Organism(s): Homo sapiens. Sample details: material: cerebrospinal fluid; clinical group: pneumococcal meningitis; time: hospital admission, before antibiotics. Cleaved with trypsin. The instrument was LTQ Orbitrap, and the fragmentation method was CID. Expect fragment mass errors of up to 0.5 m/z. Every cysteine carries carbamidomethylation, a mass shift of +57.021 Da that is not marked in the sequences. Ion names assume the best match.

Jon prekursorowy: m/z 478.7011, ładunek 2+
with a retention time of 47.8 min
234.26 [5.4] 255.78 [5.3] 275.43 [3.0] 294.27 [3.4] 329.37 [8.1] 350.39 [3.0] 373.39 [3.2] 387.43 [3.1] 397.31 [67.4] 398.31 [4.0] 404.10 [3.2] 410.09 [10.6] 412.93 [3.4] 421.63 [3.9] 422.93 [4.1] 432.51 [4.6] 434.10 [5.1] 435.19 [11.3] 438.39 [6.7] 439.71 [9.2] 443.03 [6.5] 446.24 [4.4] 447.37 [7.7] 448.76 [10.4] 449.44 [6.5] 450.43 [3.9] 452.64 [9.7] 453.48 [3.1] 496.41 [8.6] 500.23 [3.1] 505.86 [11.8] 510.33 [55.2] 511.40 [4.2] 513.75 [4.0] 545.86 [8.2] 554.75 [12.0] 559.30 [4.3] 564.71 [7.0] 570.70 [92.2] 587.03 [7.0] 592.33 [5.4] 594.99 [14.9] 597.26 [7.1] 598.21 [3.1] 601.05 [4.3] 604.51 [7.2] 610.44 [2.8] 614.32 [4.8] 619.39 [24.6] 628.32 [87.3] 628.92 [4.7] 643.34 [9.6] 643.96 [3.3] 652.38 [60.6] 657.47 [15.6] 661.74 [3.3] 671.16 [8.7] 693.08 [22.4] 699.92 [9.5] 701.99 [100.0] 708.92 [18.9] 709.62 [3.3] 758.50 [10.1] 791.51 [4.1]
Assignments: -
Sequence: unknown